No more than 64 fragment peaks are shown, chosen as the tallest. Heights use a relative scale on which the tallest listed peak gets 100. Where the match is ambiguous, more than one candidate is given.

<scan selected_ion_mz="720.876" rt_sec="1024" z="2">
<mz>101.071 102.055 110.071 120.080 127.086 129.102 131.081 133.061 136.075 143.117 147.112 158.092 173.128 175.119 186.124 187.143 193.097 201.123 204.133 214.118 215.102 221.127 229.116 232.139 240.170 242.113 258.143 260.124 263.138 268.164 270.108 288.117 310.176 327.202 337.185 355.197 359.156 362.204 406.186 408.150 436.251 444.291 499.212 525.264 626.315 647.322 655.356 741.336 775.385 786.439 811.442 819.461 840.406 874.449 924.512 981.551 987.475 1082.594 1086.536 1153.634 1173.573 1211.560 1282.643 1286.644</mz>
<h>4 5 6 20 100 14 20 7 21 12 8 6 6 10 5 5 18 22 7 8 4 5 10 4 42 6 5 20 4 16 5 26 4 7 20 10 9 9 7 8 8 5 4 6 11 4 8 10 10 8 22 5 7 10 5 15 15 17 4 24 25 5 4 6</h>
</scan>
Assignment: TE[Carbamidomethyl]ATGLGVFYGIR - 55%; alternatively [Carbamidomethyl]-TEATGLGVFYGIR - 15%; alternatively something else - 30%
Neutral mass: 1439.737 Da
Annotation, assuming the first: F immonium = 120.080; Y immonium = 136.075; y1-NH3 = 158.092; y1 = 175.119; a2 = 260.124; b2-H2O = 270.108; b2 = 288.117; GLGV internal = 327.202; b3 = 359.156; b5-H2O = 499.212; y5 = 655.356; y7 = 811.442; y9 = 981.551; y10 = 1082.594; y11 = 1153.634

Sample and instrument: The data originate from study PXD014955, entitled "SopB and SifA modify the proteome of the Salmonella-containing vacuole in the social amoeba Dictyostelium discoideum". The study covers Dictyostelium discoideum and Salmonella enterica subsp. enterica serovar Typhimurium str. 14028S. The sample: fraction: gel slice 6. Protease for the digest: trypsin. Setup: Q Exactive, HCD.